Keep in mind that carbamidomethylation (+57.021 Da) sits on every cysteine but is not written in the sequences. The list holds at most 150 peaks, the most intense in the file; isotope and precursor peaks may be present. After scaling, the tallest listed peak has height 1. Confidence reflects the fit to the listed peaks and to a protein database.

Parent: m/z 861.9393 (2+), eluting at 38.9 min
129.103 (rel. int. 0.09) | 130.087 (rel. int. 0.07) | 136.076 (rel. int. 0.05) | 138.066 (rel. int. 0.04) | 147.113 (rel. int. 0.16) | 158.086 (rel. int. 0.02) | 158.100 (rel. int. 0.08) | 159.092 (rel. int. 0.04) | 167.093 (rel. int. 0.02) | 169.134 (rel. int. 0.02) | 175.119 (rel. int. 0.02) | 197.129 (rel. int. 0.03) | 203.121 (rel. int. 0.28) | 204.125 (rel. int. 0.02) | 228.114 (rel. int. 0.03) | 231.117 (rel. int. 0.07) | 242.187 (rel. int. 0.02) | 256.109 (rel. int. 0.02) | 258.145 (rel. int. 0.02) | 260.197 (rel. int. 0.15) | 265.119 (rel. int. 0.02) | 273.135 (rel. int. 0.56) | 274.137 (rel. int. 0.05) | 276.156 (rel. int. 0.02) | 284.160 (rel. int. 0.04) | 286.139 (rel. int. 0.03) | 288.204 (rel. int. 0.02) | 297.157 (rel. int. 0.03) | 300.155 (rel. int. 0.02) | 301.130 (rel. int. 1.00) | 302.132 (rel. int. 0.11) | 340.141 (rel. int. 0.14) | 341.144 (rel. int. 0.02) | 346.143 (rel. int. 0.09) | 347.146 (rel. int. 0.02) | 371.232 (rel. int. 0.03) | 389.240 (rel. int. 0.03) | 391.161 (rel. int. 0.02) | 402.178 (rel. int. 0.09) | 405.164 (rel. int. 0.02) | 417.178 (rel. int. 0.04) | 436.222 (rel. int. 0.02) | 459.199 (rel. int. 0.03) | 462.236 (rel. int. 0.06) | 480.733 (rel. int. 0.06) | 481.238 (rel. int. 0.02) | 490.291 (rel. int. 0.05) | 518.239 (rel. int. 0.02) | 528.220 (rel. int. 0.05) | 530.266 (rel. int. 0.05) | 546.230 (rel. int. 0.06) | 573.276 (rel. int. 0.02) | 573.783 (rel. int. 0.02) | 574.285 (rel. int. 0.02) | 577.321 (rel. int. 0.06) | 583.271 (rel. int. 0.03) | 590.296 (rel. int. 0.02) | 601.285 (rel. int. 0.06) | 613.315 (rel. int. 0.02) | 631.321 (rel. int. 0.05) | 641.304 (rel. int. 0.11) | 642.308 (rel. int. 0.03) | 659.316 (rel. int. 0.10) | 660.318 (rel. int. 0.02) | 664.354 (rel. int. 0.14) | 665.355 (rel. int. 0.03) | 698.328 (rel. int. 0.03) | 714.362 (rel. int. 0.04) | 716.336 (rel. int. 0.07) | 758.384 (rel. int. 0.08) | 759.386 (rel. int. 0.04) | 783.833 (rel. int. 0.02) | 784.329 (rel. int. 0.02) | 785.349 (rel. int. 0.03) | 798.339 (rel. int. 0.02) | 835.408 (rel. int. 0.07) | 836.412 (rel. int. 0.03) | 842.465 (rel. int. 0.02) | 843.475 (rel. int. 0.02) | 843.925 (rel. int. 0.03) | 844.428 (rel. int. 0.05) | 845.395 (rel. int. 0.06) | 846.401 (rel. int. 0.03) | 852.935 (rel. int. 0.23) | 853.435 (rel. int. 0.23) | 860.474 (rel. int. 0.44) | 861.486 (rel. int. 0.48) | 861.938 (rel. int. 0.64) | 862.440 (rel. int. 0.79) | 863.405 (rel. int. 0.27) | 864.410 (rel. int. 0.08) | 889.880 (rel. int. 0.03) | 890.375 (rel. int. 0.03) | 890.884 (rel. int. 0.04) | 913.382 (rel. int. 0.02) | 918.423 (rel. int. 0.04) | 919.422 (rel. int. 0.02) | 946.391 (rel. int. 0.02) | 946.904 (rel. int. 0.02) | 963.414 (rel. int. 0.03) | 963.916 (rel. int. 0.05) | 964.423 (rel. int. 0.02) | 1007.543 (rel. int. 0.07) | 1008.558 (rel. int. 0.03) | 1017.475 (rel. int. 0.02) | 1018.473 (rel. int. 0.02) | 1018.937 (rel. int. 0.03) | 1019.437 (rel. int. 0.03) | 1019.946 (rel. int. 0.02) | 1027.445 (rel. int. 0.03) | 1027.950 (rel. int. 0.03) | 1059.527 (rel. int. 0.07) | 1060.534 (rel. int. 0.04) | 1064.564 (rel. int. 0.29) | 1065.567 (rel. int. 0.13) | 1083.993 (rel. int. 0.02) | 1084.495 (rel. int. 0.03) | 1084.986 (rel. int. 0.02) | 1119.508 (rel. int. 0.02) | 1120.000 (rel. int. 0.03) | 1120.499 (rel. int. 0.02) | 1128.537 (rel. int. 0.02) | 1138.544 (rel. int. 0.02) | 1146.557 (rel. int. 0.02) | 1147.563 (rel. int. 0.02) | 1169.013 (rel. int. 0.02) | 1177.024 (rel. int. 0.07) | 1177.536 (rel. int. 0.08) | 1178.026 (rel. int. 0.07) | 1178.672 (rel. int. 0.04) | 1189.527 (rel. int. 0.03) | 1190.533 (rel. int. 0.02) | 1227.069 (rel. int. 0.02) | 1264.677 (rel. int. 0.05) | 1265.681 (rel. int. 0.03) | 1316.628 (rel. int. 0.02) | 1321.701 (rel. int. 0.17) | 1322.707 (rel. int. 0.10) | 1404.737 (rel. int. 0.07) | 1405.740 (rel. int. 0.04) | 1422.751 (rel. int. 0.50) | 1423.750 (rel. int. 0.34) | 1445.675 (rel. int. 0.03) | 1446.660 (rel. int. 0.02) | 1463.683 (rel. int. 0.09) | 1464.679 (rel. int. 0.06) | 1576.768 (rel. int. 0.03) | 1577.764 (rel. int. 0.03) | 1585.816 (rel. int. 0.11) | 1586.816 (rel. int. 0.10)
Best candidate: HYTGSIGFPVSSTEIK - 99%
Mods: none | Mass error: +0.9 ppm | Intensity explained: 67% | Species: Photorhabdus laumondii | Observed mass: 1721.864 Da
Interpreted peaks:
129.103 → y1-H2O
130.087 → y1-NH3
136.076 → Y immonium
147.113 → y1
169.134 → PV-CO internal
197.129 → PV internal
242.187 → y2-H2O
258.145 → GSI internal
260.197 → y2
265.119 → YT internal
273.135 → a2
274.137 → VSS internal
284.160 → PVS internal
301.130 → b2
302.132 → b2 13C
371.232 → y3-H2O
389.240 → y3
402.178 → b3
405.164 → SSTE internal
459.199 → b4
480.733 → b9²⁺
481.238 → b9²⁺ 13C
490.291 → y4
518.239 → a5
528.220 → b5-H2O
530.266 → b10²⁺
546.230 → b5
577.321 → y5
601.285 → PVSSTE internal
631.321 → a6
641.304 → b6-H2O
642.308 → b6-H2O 13C
659.316 → b6
660.318 → b6 13C
664.354 → y6
665.355 → y6 13C
698.328 → b7-H2O
716.336 → b7
842.465 → y8-H2O
843.475 → y8-H2O 13C
845.395 → b8-H2O
846.401 → b8-H2O 13C
852.935 → prec-H2O²⁺
853.435 → prec-H2O²⁺ 13C
861.938 → prec²⁺
862.440 → prec²⁺ 13C
1007.543 → y9
1008.558 → y9 13C
1059.527 → b10
1060.534 → b10 13C
1064.564 → y10
1065.567 → y10 13C
1146.557 → b11
1147.563 → b11 13C
1264.677 → y12
1265.681 → y12 13C
1316.628 → b13-H2O
1321.701 → y13
1322.707 → y13 13C
1404.737 → y14-H2O
1405.740 → y14-H2O 13C
1422.751 → y14
1423.750 → y14 13C
1445.675 → b14-H2O
1446.660 → b14-H2O 13C
1463.683 → b14
1464.679 → b14 13C
1576.768 → b15
1577.764 → b15 13C
1585.816 → y15
1586.816 → y15 13C

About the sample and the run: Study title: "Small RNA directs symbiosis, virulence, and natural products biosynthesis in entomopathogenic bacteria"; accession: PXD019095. Sample organism: Photorhabdus laumondii. The proteins had been digested by trypsin. Spectra from Q Exactive.